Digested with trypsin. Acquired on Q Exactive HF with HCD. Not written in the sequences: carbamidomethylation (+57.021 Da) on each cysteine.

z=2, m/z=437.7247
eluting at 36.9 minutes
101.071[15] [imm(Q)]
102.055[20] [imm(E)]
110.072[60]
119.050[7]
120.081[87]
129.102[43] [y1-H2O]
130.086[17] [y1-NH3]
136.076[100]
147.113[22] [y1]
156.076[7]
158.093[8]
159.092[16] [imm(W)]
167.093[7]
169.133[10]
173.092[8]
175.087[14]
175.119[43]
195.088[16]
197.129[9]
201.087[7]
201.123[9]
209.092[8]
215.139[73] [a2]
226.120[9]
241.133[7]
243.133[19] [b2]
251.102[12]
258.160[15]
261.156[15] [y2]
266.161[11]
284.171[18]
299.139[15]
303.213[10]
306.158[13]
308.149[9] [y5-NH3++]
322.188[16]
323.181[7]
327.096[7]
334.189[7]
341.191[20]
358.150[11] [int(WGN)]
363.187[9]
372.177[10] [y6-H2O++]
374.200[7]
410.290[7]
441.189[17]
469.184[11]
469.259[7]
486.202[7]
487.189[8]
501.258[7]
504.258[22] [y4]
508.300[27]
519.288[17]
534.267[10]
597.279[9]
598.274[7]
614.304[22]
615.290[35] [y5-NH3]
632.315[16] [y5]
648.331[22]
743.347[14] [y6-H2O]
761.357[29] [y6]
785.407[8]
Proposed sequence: LEQWGNK - 99%
Modifications: none
Molecular formula: C39H59N11O12
Calculated mass: 873.4345 Da
Error: +0.4 ppm
Cleavages seen: 5 of 6
Precursor neutral mass: 873.435 Da
Order not shown by the fragments: W4-G5